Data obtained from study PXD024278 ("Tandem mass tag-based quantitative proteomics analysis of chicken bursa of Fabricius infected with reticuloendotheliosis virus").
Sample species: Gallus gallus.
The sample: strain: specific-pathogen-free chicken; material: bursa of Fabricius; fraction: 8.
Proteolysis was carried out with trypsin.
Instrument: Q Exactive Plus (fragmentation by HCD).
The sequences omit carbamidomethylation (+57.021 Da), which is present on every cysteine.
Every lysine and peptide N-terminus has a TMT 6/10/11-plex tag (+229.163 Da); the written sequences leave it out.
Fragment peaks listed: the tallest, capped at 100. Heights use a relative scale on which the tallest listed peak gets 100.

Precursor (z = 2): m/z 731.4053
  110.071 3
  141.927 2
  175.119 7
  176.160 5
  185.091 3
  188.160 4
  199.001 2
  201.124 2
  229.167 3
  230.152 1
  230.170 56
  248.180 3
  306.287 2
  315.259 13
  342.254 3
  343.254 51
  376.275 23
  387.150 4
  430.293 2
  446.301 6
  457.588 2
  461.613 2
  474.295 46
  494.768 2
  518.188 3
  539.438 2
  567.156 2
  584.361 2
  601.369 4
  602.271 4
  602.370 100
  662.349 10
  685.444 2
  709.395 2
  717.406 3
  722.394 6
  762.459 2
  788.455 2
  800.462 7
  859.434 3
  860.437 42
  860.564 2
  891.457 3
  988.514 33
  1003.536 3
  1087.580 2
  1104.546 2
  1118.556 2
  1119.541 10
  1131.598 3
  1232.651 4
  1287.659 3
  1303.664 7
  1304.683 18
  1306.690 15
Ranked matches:
  LMPSSDPEK [99%]
Error: +0.7 ppm
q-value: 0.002
Protein match: peptidylprolyl isomerase (FKBP10, A0A8V0ZPD8)
Taxon: Gallus gallus
Assigned peaks:
- 376.275: y1
- 602.370: y3
- 891.457: y6
- 988.514: y7
- 343.254: b1
- 474.295: b2
- 860.437: b6
- 584.361: y3-H2O
- 315.259: a1
- 446.301: a2
- 722.394: p-H2O(2+)
- 185.091: PS internal
- 387.150: PSSD internal
- 230.170: cleaved tag